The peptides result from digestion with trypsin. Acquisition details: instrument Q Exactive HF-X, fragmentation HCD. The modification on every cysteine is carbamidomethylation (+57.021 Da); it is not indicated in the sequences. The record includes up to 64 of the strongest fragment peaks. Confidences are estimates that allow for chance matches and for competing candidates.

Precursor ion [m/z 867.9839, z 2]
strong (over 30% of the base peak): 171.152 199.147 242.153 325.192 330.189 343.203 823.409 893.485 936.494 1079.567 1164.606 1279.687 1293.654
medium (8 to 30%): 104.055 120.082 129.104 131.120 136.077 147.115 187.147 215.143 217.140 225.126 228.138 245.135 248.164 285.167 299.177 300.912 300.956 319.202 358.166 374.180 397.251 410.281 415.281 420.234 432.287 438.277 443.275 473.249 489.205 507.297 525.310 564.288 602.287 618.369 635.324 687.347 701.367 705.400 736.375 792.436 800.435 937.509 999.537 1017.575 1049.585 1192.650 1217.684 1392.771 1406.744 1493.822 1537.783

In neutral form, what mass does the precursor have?
1733.953 Da, calculated as (m/z − 1.00728) × 2.

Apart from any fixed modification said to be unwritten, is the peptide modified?
None.

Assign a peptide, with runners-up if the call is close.
LQTISIWTSSWLATK - 99%

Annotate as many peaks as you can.
y(1)-H2O = 129.10, y(1) = 147.12, b(2)-NH3 = 225.13, b(2) = 242.15, y(2) = 248.16, y(3) = 319.20, b(3)-H2O = 325.19, b(3) = 343.20, y(4) = 432.29, b(4)-H2O = 438.28, b(5)-H2O = 525.31, y(5) = 618.37, y(6) = 705.40, y(7) = 792.44, y(8) = 893.49, y(9) = 1079.57, y(10) = 1192.65, y(11) = 1279.69, y(12) = 1392.77, y(13) = 1493.82

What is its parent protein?
Uncharacterized protein (BTBSAS_70009, A0A1D2K0U4, Brochothrix thermosphacta), residues 71 to 85.

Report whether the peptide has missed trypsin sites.
Count: 0.

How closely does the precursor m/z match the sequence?
The calculated m/z comes out at 867.9749, for an error of +10.4 ppm.